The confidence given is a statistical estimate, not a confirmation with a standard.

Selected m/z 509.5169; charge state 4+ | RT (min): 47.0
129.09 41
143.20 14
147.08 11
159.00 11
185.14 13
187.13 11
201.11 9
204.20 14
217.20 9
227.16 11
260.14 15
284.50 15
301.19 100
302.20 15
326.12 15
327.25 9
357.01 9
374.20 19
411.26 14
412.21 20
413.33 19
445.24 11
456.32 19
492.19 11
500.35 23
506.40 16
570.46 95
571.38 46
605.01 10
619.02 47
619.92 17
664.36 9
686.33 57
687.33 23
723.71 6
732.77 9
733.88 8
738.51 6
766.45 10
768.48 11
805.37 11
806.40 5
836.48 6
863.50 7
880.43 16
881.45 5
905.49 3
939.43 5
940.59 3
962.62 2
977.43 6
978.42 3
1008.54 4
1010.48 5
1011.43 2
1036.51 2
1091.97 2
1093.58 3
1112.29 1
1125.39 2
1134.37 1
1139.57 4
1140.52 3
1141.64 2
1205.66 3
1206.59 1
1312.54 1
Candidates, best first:
1) MKNPFAHLAEPLDAAQPGK | 0.99
Mods: none; Elemental formula: C91H143N25O26S; Precursor error: +1.4 ppm; Intensity explained: 62%; Backbone bonds with an ion: 12 of 18; Species: Mus musculus; Residues whose order the peaks leave open: M1-K2, P4-L8, A15-Q16
Assigned peaks: {"129.09": "y1-H2O+", "147.08": "y1+", "187.13": "y2-NH3+", "204.20": "y2+", "260.14": "b2+", "301.19": "y3+", "374.20": "b3+", "411.26": "y4-H2O+", "412.21": "y4-NH3+", "500.35": "y5+", "570.46": "b10++", "571.38": "y6+", "619.02": "b11++", "686.33": "y7+", "687.33": "y7+ isotope", "732.77": "b13++", "768.48": "b14++", "939.43": "b8+", "940.59": "b8+ isotope", "1008.54": "y10-NH3+", "1010.48": "b9+", "1011.43": "b9+ isotope", "1139.57": "b10+", "1140.52": "b10+ isotope"}

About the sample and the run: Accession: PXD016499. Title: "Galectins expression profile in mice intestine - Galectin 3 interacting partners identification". Source organism: Mus musculus. The enzyme used for digestion was trypsin. MS/MS fragmentation: HCD. Fragment masses are of low resolution, good to about 0.5 m/z.